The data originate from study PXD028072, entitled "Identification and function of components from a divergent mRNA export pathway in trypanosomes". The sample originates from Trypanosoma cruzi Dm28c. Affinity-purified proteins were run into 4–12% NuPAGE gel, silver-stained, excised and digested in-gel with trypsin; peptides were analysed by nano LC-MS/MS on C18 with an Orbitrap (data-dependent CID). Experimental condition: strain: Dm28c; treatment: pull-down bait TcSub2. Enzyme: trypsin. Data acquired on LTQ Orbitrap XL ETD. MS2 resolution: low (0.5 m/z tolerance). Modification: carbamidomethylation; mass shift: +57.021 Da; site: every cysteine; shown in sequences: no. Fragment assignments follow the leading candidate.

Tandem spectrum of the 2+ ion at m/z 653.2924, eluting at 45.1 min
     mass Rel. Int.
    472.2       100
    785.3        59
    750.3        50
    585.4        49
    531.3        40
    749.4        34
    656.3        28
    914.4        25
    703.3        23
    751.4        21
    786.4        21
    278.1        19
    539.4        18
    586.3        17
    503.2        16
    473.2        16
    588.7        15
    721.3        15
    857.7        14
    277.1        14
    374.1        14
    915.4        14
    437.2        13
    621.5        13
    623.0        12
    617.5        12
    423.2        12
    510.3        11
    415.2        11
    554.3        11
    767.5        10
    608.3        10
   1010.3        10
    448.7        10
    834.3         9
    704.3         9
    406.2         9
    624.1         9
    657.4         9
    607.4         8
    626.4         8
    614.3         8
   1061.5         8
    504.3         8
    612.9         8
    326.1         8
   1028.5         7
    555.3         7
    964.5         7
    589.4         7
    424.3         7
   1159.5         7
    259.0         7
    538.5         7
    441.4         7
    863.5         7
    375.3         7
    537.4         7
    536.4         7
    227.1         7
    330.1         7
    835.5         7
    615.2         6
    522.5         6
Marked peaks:
y2 278.1
y3 415.2
y4 472.2
y5 585.4
y6 656.3
y7 785.3
y8 914.4
y9 1061.5
y9^2 531.3
y10^2 588.7
b6 721.3
b7 834.3
b9 1028.5
b2-H2O 227.1
b3-H2O 374.1
b4-H2O 503.2
b6-H2O 703.3
b9-H2O 1010.3
y4 M+1 473.2
y5 M+1 586.3
y6 M+1 657.4
b6-H2O M+1 704.3
y7 M+1 786.4
y8 M+1 915.4
Shortlist:
* EDFEEAIGHMK, probability 0.99
Modified residues: none
Chemical formula: C56H84N14O20S
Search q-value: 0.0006
Residues whose order the peaks leave open: M10-K11